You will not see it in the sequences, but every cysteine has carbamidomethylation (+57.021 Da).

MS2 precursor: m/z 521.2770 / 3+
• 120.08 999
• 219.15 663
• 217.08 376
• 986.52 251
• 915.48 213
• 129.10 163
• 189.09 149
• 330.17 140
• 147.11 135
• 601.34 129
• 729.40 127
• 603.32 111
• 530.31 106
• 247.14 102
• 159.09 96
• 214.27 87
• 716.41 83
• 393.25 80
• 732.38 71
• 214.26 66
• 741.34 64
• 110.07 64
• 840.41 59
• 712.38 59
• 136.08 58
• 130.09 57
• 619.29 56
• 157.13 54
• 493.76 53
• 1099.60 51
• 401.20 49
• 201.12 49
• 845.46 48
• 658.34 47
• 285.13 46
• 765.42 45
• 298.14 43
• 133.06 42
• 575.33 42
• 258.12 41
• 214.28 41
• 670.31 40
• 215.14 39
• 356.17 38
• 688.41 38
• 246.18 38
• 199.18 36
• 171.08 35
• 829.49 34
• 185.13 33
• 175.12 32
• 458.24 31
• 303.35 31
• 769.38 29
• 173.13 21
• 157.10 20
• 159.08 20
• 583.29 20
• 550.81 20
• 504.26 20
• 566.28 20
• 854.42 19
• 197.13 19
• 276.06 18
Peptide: FVSEIAWQAHFVK
Match probability: 99%
Could also be: none found
Calculated monoisotopic mass: 1560.8089 Da; Mass error: +0.2 ppm; Explained intensity: 75%; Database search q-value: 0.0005
Identified fragments: 147.11 (y1); 246.18 (y2); 393.25 (y3); 197.13 (y3 2+); 530.31 (y4); 601.34 (y5); 729.40 (y6); 915.48 (y7); 458.24 (y7 2+); 986.52 (y8); 493.76 (y8 2+); 1099.60 (y9); 658.34 (y11 2+); 247.14 (b2); 129.10 (y1-H2O); 130.09 (y1-NH3); 712.38 (y6-NH3); 219.15 (a2); 157.13 (internal-IA-CO); 185.13 (internal-IA); 189.09 (internal-SE-CO); 217.08 (internal-SE); 258.12 (internal-AW); 285.13 (internal-HF); 330.17 (internal-SEI); 356.17 (internal-AHF); 401.20 (internal-SEIA); 110.07 (immonium H); 120.08 (immonium F); 159.09 (immonium W)

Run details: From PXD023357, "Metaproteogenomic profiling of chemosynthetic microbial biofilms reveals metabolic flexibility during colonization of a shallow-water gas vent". Sample details: organism: microbial mat metagenome (Epsilon- and Gammaproteobacteria); material: filamentous microbial biofilm; setting: shallow-water marine gas vent, about 3 m depth; extract: total protein, Laemmli buffer and urea, in-gel trypsin digest; method: label-free nanoLC-MS/MS, C18, Q Exactive HF, data-dependent acquisition. Proteins were digested with trypsin.